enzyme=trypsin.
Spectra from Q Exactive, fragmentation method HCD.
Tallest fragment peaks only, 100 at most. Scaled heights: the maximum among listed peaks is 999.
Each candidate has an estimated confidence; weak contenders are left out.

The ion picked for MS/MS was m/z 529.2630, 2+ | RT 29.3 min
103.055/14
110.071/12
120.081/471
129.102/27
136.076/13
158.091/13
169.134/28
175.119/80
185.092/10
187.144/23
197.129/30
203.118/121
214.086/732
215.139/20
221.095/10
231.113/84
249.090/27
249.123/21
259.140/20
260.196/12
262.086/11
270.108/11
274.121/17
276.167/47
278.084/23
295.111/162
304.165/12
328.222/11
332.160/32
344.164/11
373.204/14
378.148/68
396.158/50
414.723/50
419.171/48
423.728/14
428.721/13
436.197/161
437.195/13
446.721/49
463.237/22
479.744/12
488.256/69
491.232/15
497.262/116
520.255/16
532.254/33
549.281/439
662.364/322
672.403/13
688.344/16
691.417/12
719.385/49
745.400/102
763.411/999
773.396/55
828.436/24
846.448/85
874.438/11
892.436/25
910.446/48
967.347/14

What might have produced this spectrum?
FM[Oxidation]TILC[Carbamidomethyl]TR - 99%

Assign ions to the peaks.
763.411,y6
120.081,imm. F
549.281,y4
662.364,y5
295.111,b2
436.197,y3
497.262,p-CH4SO++
745.400,y6-H2O
846.448,y7-CH4SO
231.113,b2-CH4SO
175.119,y1
488.256,int. TILC[Carbamidomethyl]
378.148,b3-H2O
396.158,b3
446.721,y7-H2O++
910.446,y7
419.171,y3-NH3
276.167,y2
532.254,y4-NH3
332.160,b3-CH4SO
197.129,int. TI-H2O
249.090,int. M[Oxidation]T
892.436,y7-H2O
187.144,int. TI-CO
259.140,y2-NH3
215.139,int. TI
274.121,int. LC[Carbamidomethyl]
520.255,p-H2O++
491.232,b4-H2O
373.204,y6-H2O++
158.091,y1-NH3
328.222,int. TIL
262.086,int. C[Carbamidomethyl]T
221.095,int. M[Oxidation]T-CO